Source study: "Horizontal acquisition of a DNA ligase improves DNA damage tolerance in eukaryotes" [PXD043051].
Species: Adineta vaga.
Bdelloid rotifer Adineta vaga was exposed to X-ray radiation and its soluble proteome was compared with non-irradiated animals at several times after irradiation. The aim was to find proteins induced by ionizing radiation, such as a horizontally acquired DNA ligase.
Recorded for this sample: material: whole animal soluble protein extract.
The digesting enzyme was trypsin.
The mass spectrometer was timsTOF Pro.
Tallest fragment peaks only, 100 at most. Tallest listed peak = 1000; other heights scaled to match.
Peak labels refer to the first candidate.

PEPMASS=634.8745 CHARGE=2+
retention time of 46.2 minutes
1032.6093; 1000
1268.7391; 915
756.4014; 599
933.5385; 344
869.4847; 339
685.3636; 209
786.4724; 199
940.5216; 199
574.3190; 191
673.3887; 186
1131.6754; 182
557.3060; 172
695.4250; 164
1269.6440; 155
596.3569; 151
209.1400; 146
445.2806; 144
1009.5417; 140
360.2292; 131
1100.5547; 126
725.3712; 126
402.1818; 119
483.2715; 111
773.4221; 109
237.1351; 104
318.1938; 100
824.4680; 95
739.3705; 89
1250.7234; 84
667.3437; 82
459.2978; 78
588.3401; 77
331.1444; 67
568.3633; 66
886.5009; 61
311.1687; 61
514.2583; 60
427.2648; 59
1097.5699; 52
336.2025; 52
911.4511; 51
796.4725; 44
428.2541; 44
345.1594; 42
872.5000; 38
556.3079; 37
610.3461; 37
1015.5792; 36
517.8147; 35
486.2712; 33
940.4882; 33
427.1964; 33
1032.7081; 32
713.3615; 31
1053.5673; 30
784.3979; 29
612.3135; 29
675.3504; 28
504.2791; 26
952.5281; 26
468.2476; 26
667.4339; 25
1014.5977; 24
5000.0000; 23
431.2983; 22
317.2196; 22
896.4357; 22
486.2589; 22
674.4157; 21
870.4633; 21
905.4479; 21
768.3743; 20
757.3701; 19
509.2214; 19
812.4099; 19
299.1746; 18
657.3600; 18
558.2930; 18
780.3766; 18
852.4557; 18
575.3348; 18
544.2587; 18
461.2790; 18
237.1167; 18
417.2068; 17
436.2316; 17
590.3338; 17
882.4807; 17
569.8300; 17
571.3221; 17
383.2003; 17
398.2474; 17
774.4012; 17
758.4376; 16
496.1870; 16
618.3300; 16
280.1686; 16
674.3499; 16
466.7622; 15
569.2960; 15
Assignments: 317.2196 y3 +GLK, 445.2806 y4 +Q, 574.3190 y5 +E, 673.3887 y6 +V, 786.4724 y7 +L, 933.5385 y8 +F, 1032.6093 y9 +V, 1131.6754 y10 +V, 237.1351 b2 +HV, 336.2025 b3 +V, 483.2715 b4 +F, 596.3569 b5 +L, 695.4250 b6 +V, 824.4680 b7 +E, 952.5281 b8 +Q, 1009.5417 b9 +G, 427.2648 y4-H2O, 428.2541 y4-NH3, 556.3079 y5-H2O, 1014.5977 y9-H2O, 1015.5792 y9-NH3, 318.1938 b3-H2O, 468.2476 b8-NH3++, 209.1400 a2, 568.3633 a5, 667.4339 a6, 796.4725 a7, 1268.7391 precursor, 360.2292 internal-VFL, 459.2978 internal-VVFL
Match: HVVFLVEQGLK
Reliability: very strong, 99%
Close rivals: none
Mods: none
Elemental formula: C60H97N15O15
Calculated mass: 1267.7289 Da
Error: +4.4 ppm
Intensity explained: 55%
Precursor neutral mass: 1267.734 Da